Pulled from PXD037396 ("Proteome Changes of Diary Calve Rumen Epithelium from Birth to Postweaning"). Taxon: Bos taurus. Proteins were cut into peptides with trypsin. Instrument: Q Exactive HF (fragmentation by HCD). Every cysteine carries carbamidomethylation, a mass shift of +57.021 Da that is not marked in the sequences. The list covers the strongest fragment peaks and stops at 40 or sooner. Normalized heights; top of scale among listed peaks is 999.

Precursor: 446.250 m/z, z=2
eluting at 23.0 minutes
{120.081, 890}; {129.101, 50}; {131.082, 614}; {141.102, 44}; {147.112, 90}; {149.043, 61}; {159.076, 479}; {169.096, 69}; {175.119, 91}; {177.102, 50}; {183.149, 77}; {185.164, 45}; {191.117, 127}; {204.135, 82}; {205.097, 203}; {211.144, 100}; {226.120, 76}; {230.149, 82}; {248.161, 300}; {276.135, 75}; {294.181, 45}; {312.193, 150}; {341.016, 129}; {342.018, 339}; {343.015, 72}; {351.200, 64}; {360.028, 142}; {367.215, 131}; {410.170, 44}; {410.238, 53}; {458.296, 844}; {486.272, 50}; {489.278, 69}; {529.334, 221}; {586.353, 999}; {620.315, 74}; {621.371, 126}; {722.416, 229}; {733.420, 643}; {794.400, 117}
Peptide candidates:
1. SAFGAPLTK [99%]
Calculated monoisotopic mass: 890.4862 Da; Explained intensity: 77%; Bond coverage: 6 of 8; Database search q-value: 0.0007; Species: Bos taurus; Observed mass: 890.485 Da
Assignments:
{120.081, 890} "immonium F"; {129.101, 50} "y1-H2O"; {131.082, 614} "a2"; {141.102, 44} "int. AP-CO"; {147.112, 90} "y1"; {149.043, 61} "unknown"; {159.076, 479} "b2"; {169.096, 69} "int. AP"; {175.119, 91} "unknown"; {177.102, 50} "int. FG-CO"; {183.149, 77} "int. PL-CO"; {185.164, 45} "unknown"; {191.117, 127} "unknown"; {204.135, 82} "unknown"; {205.097, 203} "int. FG"; {211.144, 100} "int. PL"; {226.120, 76} "int. GAP"; {230.149, 82} "y2-H2O"; {248.161, 300} "y2"; {276.135, 75} "int. AFG"; {294.181, 45} "int. PLT-H2O"; {312.193, 150} "int. PLT"; {341.016, 129} "unknown"; {342.018, 339} "unknown"; {343.015, 72} "unknown"; {351.200, 64} "unknown"; {360.028, 142} "unknown"; {367.215, 131} "y7++"; {410.170, 44} "unknown"; {410.238, 53} "unknown"; {458.296, 844} "y4"; {486.272, 50} "unknown"; {489.278, 69} "unknown"; {529.334, 221} "y5"; {586.353, 999} "y6"; {620.315, 74} "unknown"; {621.371, 126} "unknown"; {722.416, 229} "unknown"; {733.420, 643} "y7"; {794.400, 117} "unknown"